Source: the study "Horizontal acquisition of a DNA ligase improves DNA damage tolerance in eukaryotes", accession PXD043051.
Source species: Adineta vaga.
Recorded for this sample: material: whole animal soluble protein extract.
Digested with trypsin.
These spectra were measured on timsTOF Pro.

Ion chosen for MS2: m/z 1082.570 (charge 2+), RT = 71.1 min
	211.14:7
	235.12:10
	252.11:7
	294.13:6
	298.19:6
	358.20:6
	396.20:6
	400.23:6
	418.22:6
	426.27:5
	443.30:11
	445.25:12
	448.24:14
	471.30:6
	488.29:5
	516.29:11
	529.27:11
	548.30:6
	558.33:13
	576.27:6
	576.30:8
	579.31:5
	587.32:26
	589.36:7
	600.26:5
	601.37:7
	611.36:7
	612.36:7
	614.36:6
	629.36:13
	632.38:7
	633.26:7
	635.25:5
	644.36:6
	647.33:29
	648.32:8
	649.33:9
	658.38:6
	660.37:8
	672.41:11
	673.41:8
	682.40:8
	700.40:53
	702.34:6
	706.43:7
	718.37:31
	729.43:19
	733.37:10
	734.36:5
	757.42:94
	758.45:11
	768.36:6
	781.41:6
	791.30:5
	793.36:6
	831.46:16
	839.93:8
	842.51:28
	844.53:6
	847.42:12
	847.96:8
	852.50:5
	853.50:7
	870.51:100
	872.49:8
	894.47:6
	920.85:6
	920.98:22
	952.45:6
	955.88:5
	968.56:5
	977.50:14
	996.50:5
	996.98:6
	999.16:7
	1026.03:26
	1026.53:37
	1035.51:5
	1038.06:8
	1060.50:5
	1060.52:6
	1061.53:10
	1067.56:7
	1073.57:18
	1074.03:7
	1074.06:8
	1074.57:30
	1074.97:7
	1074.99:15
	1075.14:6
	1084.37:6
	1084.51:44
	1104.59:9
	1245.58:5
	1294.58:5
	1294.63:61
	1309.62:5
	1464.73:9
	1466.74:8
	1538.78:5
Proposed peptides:
* IPIFSAAGLPHNDIAAQIC(cam)R [99%]
Elemental formula: C96H154N28O27S
Calculated monoisotopic mass: 2163.1259 Da
Fragment assignments: [(448.24, "y3 +IC(cam)R"), (576.30, "y4 +Q"), (647.33, "y5 +A"), (718.37, "y6 +A"), (831.46, "y7 +I"), (1060.52, "y9 +ND"), (1294.63, "y11 +PH"), (1464.73, "y13 +GL"), (847.42, "y16(2+) +SAA"), (920.98, "y17(2+) +F"), (977.50, "y18(2+) +I"), (1026.03, "y19(2+) +P"), (211.14, "b2 +IP"), (471.30, "b4 +IF"), (558.33, "b5 +S"), (629.36, "b6 +A"), (700.40, "b7 +A"), (757.42, "b8 +G"), (870.51, "b9 +L"), (611.36, "b6-18"), (682.40, "b7-18"), (852.50, "b9-18"), (443.30, "a4"), (601.37, "a6"), (672.41, "a7"), (729.43, "a8"), (842.51, "a9"), (1073.57, "prec-18(2+)"), (1074.06, "prec-17(2+)"), (235.12, "internal-PH"), (252.11, "internal-HN"), (445.25, "internal-PIFS"), (587.32, "internal-PIFSAA"), (1026.53, "y19(2+) M+1")]